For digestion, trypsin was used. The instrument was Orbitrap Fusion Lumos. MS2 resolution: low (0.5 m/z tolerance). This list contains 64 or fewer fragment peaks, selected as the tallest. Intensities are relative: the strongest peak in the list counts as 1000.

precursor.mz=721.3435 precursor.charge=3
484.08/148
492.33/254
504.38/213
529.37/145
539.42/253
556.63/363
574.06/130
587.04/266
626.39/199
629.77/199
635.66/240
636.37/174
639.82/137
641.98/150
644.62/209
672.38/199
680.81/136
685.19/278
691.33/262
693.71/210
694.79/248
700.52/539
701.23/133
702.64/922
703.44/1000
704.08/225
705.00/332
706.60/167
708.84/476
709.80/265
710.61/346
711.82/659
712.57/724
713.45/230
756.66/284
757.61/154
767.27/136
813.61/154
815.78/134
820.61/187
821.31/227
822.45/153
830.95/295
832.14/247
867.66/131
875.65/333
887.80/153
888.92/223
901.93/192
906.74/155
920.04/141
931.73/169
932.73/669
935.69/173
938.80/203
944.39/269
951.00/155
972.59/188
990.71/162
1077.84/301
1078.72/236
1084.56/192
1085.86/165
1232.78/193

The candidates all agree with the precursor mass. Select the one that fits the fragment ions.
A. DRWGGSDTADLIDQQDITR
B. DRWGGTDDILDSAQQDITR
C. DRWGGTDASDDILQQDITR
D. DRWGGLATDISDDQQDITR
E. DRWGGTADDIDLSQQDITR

Chosen: D (DRWGGLATDISDDQQDITR).

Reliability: 0.95
Peak identities: 504.38 = y4, 539.42 = y9²⁺, 587.04 = b11²⁺ or y10-H2O²⁺, 644.62 = b12²⁺ or y11-H2O²⁺, 704.08 = y12²⁺, 756.66 = b7, 757.61 = b7 iso1, 875.65 = y7, 887.80 = b16²⁺, 944.39 = b17²⁺, 972.59 = b9 or y8-H2O, 990.71 = y8, 1077.84 = y9, 1078.72 = y9 iso1, 1085.86 = b10